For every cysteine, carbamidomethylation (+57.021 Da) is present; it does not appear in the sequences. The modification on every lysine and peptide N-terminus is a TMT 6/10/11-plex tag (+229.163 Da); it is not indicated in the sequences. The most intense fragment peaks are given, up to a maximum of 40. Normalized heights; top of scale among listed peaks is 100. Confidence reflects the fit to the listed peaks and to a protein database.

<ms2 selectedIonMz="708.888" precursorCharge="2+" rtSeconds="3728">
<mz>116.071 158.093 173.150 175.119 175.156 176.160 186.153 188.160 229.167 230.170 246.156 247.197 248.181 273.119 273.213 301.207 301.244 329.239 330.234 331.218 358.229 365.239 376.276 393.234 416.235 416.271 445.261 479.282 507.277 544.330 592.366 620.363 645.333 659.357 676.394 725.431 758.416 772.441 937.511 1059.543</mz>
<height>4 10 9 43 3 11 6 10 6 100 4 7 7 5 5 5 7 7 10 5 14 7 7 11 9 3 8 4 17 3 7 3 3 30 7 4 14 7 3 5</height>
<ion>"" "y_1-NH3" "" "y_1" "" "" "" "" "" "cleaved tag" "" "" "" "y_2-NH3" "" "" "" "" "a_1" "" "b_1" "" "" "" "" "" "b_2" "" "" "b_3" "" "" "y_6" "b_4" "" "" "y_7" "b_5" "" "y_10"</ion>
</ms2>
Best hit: QSVDIAQGVDR (confidence 99%)
Formula: C56[13C]4H102N17[15N]O21
Monoisotopic mass: 1415.7571 Da
Intensity explained: 59%
Bond coverage: 6 of 10
Neutral mass: 1415.761 Da

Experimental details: Enzyme: trypsin. For these measurements the instrument was Q Exactive HF and fragmentation was done by HCD.